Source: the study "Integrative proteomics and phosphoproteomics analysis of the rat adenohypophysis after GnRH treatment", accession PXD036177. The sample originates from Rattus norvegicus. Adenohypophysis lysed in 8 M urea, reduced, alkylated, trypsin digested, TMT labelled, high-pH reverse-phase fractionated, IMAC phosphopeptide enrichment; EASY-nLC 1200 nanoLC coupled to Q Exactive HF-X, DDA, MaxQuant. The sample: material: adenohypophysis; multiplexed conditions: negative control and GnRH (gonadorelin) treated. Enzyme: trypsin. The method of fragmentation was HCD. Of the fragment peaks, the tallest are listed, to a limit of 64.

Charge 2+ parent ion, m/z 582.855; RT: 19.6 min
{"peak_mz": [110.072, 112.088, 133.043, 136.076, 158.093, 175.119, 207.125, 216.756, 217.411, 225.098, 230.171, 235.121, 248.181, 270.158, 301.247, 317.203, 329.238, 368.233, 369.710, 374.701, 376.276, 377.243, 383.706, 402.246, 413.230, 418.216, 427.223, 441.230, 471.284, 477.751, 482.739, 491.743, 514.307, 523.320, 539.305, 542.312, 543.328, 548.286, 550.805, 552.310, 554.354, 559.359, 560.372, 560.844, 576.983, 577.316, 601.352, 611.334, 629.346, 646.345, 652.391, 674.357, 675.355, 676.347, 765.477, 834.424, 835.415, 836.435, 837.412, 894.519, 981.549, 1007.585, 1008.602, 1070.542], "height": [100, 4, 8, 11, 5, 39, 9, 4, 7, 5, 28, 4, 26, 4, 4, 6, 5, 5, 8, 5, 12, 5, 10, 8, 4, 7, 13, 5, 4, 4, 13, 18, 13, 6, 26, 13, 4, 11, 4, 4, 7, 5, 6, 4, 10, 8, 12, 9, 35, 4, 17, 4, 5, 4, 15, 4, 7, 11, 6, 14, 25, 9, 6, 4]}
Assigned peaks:
- 110.072: imm H
- 112.088: imm R-NH3
- 158.093: y1-NH3
- 175.119: y1
- 230.171: tag ion
- 301.247: a1
- 329.238: b1
- 368.233: y3-NH3
- 523.320: b3
- 543.328: y5
Best candidate: (tmt)-VGHVGTPLR, 0.90
Modifications: a TMT 6/10/11-plex tag on the N-terminus
Formula: C49[13C]4H90N15[15N]O13
Matched intensity: 29%